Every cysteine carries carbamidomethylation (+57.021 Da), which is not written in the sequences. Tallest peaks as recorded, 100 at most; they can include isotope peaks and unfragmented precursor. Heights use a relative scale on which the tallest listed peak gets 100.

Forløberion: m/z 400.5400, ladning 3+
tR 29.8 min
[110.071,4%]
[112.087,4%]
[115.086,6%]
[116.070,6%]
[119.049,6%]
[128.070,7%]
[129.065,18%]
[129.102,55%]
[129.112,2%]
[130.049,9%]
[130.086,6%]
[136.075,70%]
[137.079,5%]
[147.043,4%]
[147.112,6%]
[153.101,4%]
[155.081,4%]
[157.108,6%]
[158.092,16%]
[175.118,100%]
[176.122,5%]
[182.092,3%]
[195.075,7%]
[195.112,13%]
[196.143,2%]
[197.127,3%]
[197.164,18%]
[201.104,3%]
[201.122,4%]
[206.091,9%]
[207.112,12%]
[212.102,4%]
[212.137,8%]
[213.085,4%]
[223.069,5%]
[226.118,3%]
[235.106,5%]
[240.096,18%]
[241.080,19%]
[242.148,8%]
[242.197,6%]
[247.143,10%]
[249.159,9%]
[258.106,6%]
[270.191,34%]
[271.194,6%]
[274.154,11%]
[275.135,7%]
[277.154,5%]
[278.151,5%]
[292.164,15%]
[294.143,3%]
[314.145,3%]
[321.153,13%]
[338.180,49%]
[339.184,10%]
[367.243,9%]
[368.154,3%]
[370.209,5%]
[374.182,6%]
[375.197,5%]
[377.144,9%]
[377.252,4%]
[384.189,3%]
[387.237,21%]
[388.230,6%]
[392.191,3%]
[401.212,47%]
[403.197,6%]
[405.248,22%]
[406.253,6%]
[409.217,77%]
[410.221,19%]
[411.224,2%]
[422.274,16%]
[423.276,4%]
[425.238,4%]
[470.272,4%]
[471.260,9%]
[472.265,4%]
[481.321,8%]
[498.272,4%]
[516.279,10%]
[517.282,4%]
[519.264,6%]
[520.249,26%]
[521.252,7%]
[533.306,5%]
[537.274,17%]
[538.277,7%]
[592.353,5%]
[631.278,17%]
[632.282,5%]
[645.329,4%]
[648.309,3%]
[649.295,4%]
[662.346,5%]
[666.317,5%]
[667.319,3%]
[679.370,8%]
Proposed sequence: KYLQEQAYR selected as M+1 (prob. 0.90)
Modified residues: none
Formula: C54H83N15O16
Calculated monoisotopic mass: 1197.6142 Da
Matched intensity: 56%
Cleavages seen: 7 of 8
Protein: F-actin-uncapping protein LRRC16A (CARMIL1, Q5VZK9)
Residues: 669-677
Residues the ladder does not order: K1-Y2
Marked peaks:
  175.12 y1
  409.22 y3
  136.08 imm Y
  338.18 y2
  520.25 y4-17
  405.25 b3
  387.24 b3-18
  410.22 y3 13C
  240.10 internal QE-18
  537.27 y4
  158.09 y1-17
  292.16 b2
  321.15 y2-17
  207.11 internal AY-28
  274.15 b2-18
  339.18 y2 13C
  516.28 b4-17
  249.16 internal YL-28
  242.15 internal LQ
  538.28 y4 13C
  521.25 y4-17 13C
  275.14 b2-17
  519.26 y4-18
  258.11 internal QE
  157.11 y1-18
  406.25 b3 13C
  137.08 imm Y 13C
  666.32 y5
  277.15 internal YL
  176.12 y1 13C
  662.35 b5
  235.11 internal AY
  533.31 b4
  112.09 imm R-17
  517.28 b4-17 13C
  377.25 a3
  649.30 y5-17
  392.19 y3-17
  667.32 y5 13C
  648.31 y5-18
  129.11 imm R
  411.22 y3 13C2

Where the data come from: The sample analysed here came from Homo sapiens. Protein digestion was performed with trypsin. Fragmentation | HCD.